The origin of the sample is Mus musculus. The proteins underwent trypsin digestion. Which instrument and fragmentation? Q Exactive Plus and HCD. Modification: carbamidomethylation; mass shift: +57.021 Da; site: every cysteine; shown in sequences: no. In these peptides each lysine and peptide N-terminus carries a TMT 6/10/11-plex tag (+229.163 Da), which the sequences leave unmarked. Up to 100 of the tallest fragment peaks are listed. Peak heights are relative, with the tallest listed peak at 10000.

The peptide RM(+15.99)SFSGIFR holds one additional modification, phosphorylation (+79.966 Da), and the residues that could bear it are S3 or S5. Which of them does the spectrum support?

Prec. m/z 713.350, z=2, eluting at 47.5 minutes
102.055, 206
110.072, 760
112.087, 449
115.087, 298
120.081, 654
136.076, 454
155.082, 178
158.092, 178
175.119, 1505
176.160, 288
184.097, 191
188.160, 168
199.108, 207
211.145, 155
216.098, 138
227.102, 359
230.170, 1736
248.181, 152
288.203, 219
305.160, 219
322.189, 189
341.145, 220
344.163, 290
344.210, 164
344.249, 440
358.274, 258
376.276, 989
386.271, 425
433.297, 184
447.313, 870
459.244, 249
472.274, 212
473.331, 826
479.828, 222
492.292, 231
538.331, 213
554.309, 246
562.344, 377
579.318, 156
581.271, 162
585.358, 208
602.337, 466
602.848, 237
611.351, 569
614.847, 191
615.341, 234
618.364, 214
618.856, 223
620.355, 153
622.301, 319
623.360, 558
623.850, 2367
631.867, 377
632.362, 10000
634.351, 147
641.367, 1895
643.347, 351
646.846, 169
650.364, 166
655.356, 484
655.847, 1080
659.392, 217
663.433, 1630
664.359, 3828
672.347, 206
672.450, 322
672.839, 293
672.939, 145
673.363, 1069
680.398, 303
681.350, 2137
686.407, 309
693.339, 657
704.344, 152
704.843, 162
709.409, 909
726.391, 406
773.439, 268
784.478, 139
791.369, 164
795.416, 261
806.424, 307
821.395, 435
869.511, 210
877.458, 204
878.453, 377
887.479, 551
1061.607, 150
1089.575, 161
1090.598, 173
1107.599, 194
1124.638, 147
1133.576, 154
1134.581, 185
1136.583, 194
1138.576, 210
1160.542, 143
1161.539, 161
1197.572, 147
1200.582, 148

The site of modification is S3; the peptide is RM(+15.99)S(+79.97)FSGIFR. With the modification on S3 there is a fit to y5 at 579.318 and y6 at 726.391; with it on S5 there is not.

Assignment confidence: 99%
Peak annotations: 175.119: y1 | 322.189: y2 | 492.292: y4 | 579.318: y5 | 726.391: y6 | 386.271: b1 | 158.092: y1-NH3 | 305.160: y2-NH3 | 795.416: y7-H3PO4 | 602.337: b3-H3PO4 | 358.274: a1 | 664.359: precursor-H3PO4++ | 681.350: precursor-CH4SO++ | 704.344: precursor-H2O++ | 704.843: precursor-NH3++ | 112.087: imm(R-NH3) | 120.081: imm(F) | 230.170: whole tag